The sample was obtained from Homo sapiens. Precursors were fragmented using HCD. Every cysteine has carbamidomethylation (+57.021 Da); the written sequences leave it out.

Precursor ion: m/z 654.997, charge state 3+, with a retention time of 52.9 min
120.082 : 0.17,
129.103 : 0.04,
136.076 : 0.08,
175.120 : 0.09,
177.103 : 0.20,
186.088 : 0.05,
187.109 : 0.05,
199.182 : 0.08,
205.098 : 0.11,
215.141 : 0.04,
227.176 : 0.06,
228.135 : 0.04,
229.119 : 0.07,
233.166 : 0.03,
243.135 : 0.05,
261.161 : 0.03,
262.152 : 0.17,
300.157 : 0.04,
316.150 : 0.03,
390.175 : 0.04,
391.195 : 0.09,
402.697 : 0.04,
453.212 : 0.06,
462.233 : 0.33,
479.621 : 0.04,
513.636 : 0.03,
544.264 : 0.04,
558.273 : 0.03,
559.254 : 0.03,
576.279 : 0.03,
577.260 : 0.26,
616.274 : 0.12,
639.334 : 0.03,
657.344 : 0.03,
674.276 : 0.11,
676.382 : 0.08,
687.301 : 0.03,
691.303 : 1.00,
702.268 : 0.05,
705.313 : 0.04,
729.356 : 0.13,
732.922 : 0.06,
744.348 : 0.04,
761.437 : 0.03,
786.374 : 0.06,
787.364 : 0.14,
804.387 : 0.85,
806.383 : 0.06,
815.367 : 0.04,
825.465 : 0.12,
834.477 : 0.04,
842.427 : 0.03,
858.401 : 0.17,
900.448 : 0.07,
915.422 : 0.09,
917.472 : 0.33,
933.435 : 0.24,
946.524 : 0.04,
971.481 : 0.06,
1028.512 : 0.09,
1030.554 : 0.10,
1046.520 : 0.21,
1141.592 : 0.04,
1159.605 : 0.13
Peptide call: GFGQSVEVEILLNDAESR [high]
Molecular formula: C84H135N23O31; Calculated mass: 1961.9694 Da; Intensity explained: 78%; Protein match: Vacuolar protein sorting-associated protein 26B (VPS26B, Q4G0F5); Organism: Homo sapiens; Measured neutral mass: 1961.969 Da
Fragment ions: {"imm. F": 120.082, "y1": 175.120, "a2": 177.103, "int(GQ)": 186.088, "int(SV)": 187.109, "int(IL-28)": 199.182, "b2": 205.098, "int(EI-28)": 215.141, "int(IL)": 227.176, "int(LN)": 228.135, "int(VE)": 229.119, "int(EI)": 243.135, "y2": 262.152, "int(SVE)": 316.150, "b4": 390.175, "y3": 391.195, "y7^2+": 402.697, "y4": 462.233, "b6-18": 558.273, "b6-17": 559.254, "b6": 576.279, "y5": 577.260, "y6-17": 674.276, "y6": 691.303, "b8-18": 786.374, "b8-17": 787.364, "b8": 804.387, "y15-18^2+": 842.427, "y8-17": 900.448, "b9-18": 915.422, "y8": 917.472, "b9": 933.435, "b10-18": 1028.512, "y9": 1030.554, "b10": 1046.520, "b11-18": 1141.592, "b11": 1159.605}